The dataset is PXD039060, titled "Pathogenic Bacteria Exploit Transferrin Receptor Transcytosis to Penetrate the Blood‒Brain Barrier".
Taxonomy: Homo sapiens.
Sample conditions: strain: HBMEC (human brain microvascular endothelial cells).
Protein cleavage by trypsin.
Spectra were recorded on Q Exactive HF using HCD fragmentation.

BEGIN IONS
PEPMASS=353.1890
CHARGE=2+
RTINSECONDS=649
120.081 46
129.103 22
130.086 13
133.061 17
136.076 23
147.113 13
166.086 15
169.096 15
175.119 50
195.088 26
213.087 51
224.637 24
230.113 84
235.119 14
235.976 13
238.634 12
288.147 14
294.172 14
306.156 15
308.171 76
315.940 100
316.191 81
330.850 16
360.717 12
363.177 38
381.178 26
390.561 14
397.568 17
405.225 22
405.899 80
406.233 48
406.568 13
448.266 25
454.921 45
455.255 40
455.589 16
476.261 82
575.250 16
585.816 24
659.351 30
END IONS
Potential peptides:
  ASAAMVR (75%)
  none of these (25%)
Explained peaks:
  175.119 y1
  230.113 b3
  238.634 y4 2+
  405.225 y3
  476.261 y4